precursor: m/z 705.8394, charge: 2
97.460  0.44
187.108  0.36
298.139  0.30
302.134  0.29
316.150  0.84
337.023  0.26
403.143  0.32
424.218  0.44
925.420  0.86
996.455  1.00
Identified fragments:
* 187.108 = y2-17
* 298.139 = b3-18
* 302.134 = internal SDV
* 316.150 = b3
* 403.143 = internal SDAE
* 424.218 = y4
* 925.420 = y9
* 996.455 = y10
Best candidate: ISDVASDAEVYGGK
Certainty: probable, 90%
Monoisotopic mass: 1409.6674 Da | Error: -2.3 ppm | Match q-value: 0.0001 | Protein's organism: Chlamydomonas reinhardtii | Order not shown by the fragments: I1-D3, S6-V10, Y11-K14

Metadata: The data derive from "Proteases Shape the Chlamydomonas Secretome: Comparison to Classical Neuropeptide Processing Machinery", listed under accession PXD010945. The sample derives from Chlamydomonas reinhardtii. Conditions of this sample: material: soluble secretome of mating gametes; extract: SDS-PAGE gel slice, tryptic digest. Digest: trypsin. Instrument used: Orbitrap Fusion.